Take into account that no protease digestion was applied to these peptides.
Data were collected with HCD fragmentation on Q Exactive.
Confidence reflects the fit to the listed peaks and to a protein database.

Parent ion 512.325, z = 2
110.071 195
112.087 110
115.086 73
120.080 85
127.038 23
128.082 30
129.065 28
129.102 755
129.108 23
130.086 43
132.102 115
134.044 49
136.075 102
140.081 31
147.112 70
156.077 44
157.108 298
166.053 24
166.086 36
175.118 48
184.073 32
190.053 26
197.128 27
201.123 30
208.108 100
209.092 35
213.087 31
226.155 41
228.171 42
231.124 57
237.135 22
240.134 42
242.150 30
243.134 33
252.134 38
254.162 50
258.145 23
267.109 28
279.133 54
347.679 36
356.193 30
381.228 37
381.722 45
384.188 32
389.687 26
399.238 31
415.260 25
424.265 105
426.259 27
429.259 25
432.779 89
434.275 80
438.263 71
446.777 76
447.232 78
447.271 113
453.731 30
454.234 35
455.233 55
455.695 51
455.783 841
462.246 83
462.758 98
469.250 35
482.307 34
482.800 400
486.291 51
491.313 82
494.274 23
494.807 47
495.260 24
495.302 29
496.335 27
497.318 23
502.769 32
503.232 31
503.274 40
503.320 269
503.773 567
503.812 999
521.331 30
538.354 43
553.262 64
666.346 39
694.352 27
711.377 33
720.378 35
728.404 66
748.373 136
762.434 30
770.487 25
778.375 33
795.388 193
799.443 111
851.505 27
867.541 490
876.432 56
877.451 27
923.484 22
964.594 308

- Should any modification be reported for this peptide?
  Nope.

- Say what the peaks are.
  y1 +L: 132.102
y5: 486.291
y7 +KR: 770.487
y8 +P: 867.541
y8(2+): 434.275
b2 +RP: 254.162
b4 +KR: 538.354
b8(2+): 446.777
b2-NH3: 237.135
b4-NH3: 521.331
b7-NH3: 762.434
b7-H2O(2+): 381.228
b7-NH3(2+): 381.722
b8-NH3(2+): 438.263
precursor-H2O(2+): 503.320
precursor-NH3(2+): 503.812
internal-GSL-H2O: 240.134
internal-GSL: 258.145
imm(R-NH3): 112.087

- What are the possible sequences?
  RPKRPGSLL
Certainty: probable, 95%
Next best: n/a

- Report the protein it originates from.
  Anoctamin-8 (ANO8, Q9HCE9), residues 962 to 970.

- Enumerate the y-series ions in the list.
  y1, y5, y7 and y8.